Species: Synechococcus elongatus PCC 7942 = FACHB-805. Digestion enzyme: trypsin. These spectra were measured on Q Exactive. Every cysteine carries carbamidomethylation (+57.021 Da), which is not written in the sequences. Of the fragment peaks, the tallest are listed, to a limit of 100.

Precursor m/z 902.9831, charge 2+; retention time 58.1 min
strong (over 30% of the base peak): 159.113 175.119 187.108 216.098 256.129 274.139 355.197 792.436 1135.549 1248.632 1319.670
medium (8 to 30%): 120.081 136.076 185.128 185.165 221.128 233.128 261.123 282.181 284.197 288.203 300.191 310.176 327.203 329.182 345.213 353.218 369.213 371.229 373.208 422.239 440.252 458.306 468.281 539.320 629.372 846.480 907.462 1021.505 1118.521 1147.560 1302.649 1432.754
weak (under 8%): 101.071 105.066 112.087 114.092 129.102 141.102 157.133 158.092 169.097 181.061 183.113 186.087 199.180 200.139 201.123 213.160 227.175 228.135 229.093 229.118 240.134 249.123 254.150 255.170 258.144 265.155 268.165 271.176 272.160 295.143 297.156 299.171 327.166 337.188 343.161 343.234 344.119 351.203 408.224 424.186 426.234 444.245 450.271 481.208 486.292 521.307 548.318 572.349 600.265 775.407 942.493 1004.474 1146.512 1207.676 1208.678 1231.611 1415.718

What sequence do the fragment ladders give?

The 2+ precursor ion, m/z 902.9831, has neutral mass 1803.952 Da.

In the y series, reading runs from the C-terminus and begins at water plus a proton (19.018):
y1 175.119: +156.101 = R
y2 288.203: +113.084 = L/I
y4 458.306: +170.103 = tentatively A + V, or G + L/I, order unknown
y5 572.349: +114.043 = N
y6 629.372: +57.023 = G
y7 792.436: +163.064 = Y
y8 907.462: +115.026 = D
y9 1021.505: +114.043 = N
y10 1135.549: +114.044 = N
y11 1248.632: +113.083 = L/I
y12 1319.670: +71.038 = A
y13 1432.754: +113.084 = L/I
Mass difference, last y ion to MH+: 372.20 = residues not identified by this step

b ladder (N-terminus first), start = proton (1.007):
b2 187.108: +186.101 = tentatively S + V, order unknown
b3 274.139: +87.031 = S
b4 373.208: +99.069 = V
b5 486.292: +113.084 = L/I

So far the sequence reads {186.101}SVLALNNDYGN{170.103}LR, with masses in place of the unread parts. L is written for L/I.

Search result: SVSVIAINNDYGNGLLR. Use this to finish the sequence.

Gap 186.101 -> SV (186.100)
Gap 170.103 -> GL (170.106)
The whole peptide comes to 1803.948 Da, against 1803.952 measured.

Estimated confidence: 99%
What each peak is: 256.129 -> b3-H2O, 187.108 -> b2, 159.113 -> a2, 1135.549 -> y10, 1319.670 -> y12, 355.197 -> b4-H2O, 1248.632 -> y11, 792.436 -> y7, 274.139 -> b3, 175.119 -> y1, 1432.754 -> y13, 1021.505 -> y9, 373.208 -> b4, 629.372 -> y6, 300.191 -> internal SVI, 185.128 -> internal IA, 371.229 -> internal SVIA, 1118.521 -> y10-NH3, 136.076 -> imm(Y), 907.462 -> y8, 282.181 -> internal SVI-H2O, 468.281 -> b5-H2O, 458.306 -> y4, 539.320 -> b6-H2O, 1302.649 -> y12-NH3, 288.203 -> y2, 185.165 -> internal VI-CO, 284.197 -> internal VIA, 345.213 -> a4, 157.133 -> internal IA-CO, 213.160 -> internal VI, 228.135 -> internal IN, 1231.611 -> y11-NH3, 486.292 -> b5, 169.097 -> b2-H2O, 200.139 -> internal IN-CO, 227.175 -> internal LL, 1415.718 -> y13-NH3, 1004.474 -> y9-NH3, 572.349 -> y5, 271.176 -> y2-NH3, 299.171 -> internal AIN, 158.092 -> y1-NH3, 344.119 -> internal NND, 199.180 -> internal LL-CO, 775.407 -> y7-NH3, 229.093 -> internal NN, 112.087 -> imm(R-NH3)